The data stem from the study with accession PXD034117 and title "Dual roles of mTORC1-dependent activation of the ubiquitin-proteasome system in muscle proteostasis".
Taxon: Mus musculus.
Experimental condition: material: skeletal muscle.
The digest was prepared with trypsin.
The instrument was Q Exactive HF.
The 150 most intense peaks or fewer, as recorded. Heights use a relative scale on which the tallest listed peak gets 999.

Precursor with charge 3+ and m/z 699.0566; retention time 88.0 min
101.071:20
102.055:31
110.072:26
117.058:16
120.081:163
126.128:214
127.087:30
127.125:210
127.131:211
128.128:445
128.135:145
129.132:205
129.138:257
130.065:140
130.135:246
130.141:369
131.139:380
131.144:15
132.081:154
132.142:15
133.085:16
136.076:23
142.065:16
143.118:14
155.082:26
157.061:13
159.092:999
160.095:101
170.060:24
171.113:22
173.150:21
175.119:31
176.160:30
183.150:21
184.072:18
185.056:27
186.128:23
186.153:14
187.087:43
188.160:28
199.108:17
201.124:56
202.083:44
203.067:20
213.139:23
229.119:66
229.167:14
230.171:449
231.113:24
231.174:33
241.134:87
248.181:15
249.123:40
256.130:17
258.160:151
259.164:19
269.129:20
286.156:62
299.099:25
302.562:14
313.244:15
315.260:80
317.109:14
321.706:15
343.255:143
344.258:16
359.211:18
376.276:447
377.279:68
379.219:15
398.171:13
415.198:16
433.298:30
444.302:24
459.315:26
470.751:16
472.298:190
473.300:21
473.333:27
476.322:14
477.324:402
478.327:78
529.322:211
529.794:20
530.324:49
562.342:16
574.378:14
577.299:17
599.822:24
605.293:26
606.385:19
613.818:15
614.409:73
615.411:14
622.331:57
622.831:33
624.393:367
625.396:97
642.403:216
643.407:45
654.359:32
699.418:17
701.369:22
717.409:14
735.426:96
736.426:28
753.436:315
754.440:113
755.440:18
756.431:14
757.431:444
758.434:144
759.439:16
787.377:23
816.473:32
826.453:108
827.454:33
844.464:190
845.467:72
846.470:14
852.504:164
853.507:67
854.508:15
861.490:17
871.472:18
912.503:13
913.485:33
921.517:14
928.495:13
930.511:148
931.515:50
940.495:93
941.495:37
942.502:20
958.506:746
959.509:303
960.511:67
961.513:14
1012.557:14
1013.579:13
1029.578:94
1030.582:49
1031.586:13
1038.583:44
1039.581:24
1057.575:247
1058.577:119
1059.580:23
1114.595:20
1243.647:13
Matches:
  (+229.16)-IEGLDSNVWVEFTK(+229.16) (firm)
Mods: a TMT 6/10/11-plex tag on the N-terminus and a TMT 6/10/11-plex tag on K14 | Error: +3.7 ppm | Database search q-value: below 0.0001 | Protein: Kynurenine--oxoglutarate transaminase 3 (Kyat3, Q71RI9) | Protein's organism: Mus musculus | Residues the ladder does not order: none
Identified fragments:
m/z 102.055: imm(E)
m/z 120.081: imm(F)
m/z 126.128: reporter
m/z 127.125: reporter
m/z 127.131: reporter
m/z 128.128: reporter
m/z 128.135: reporter
m/z 129.132: reporter
m/z 129.138: reporter
m/z 130.135: reporter
m/z 130.141: reporter
m/z 131.139: reporter
m/z 131.144: reporter
m/z 132.142: reporter 13C
m/z 143.118: int GL-CO
m/z 159.092: imm(W)
m/z 160.095: imm(W) 13C
m/z 171.113: int GL
m/z 184.072: int SN-H2O
m/z 185.056: int DS-H2O
m/z 201.124: int LD-CO
m/z 202.083: int SN
m/z 203.067: int DS
m/z 229.119: int LD
m/z 230.171: whole tag
m/z 231.113: int FT-H2O
m/z 231.174: whole tag 13C
m/z 249.123: int FT
m/z 258.160: int VW-CO
m/z 259.164: int VW-CO 13C
m/z 286.156: int VW
m/z 299.099: int DSN-H2O
m/z 315.260: a1
m/z 317.109: int DSN
m/z 343.255: b1
m/z 344.258: b1 13C
m/z 376.276: y1
m/z 377.279: y1 13C
m/z 415.198: int WVE
m/z 444.302: a2
m/z 459.315: y2-H2O
m/z 472.298: b2
m/z 473.300: b2 13C
m/z 477.324: y2
m/z 478.327: y2 13C
m/z 529.322: b3
m/z 530.324: b3 13C
m/z 606.385: y3-H2O
m/z 614.409: a4
m/z 615.411: a4 13C
m/z 624.393: y3
m/z 625.396: y3 13C
m/z 642.403: b4
m/z 643.407: b4 13C
m/z 735.426: y4-H2O
m/z 736.426: y4-H2O 13C
m/z 753.436: y4
m/z 754.440: y4 13C
m/z 755.440: y4 13C2
m/z 757.431: b5
m/z 758.434: b5 13C
m/z 759.439: b5 13C2
m/z 816.473: a6
m/z 826.453: b6-H2O
m/z 827.454: b6-H2O 13C
m/z 844.464: b6
m/z 845.467: b6 13C
m/z 846.470: b6 13C2
m/z 852.504: y5
m/z 853.507: y5 13C
m/z 854.508: y5 13C2
m/z 930.511: a7
m/z 931.515: a7 13C
m/z 940.495: b7-H2O
m/z 941.495: b7-H2O 13C
m/z 942.502: b7-H2O 13C2
m/z 958.506: b7
m/z 959.509: b7 13C
m/z 960.511: b7 13C2
m/z 961.513: b7 13C3
m/z 1029.578: a8
m/z 1030.582: a8 13C
m/z 1031.586: a8 13C2
m/z 1038.583: y6
m/z 1039.581: y6 13C
m/z 1057.575: b8
m/z 1058.577: b8 13C
m/z 1059.580: b8 13C2
m/z 1243.647: b9